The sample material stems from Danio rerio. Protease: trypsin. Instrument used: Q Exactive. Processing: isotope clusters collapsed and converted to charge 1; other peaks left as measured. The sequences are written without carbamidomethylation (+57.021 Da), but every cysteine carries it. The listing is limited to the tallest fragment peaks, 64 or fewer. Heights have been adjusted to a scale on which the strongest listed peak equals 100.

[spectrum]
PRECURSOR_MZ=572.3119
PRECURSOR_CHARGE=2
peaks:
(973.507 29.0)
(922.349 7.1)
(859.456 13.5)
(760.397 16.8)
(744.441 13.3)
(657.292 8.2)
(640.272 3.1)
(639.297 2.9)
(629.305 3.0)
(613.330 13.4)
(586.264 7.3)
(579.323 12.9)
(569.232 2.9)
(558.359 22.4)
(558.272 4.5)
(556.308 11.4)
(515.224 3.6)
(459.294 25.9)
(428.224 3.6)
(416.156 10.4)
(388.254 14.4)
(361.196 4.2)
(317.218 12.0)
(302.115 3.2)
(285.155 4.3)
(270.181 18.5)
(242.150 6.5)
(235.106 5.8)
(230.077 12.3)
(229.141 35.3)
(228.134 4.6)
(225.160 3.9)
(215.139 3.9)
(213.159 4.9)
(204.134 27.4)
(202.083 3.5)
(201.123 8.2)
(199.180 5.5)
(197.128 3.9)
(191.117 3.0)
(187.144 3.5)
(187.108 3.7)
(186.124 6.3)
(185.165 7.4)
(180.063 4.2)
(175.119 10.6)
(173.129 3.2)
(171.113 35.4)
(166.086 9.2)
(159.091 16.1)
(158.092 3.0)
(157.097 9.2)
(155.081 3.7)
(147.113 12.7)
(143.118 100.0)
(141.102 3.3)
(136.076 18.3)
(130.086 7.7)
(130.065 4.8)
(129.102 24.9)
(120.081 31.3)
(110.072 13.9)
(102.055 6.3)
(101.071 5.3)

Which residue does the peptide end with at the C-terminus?
Lysine, written K.

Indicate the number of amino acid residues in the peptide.
Length: 11 residues.

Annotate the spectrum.
129.102 y1-18, 130.086 y1-17, 143.118 a2, 147.113 y1, 159.091 imm. W, 171.113 b2, 186.124 y2-18, 187.108 y2-17, 202.083 internal ND-28, 204.134 y2, 230.077 internal ND, 242.150 internal VAA, 285.155 b3, 302.115 internal DW, 317.218 y3, 388.254 y4, 416.156 internal NDW, 459.294 y5, 515.224 internal VNDW, 558.359 y6, 569.232 b5-17, 586.264 b5, 744.441 y7, 973.507 y9

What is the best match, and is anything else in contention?
AVNDWVAAIGK (very strong, 99%)

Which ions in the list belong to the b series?
b2, b3 and b5.

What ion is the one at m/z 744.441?
m/z 744.441 is labelled y7, which refers to the last 7 residues (WVAAIGK), charge 1+.

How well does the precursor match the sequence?
Referenced to the computed m/z of 572.3115, the error is +0.7 ppm.

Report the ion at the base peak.
Peak m/z 143.118 -> a2: the first 2 residues (AV), charge 1+, minus CO.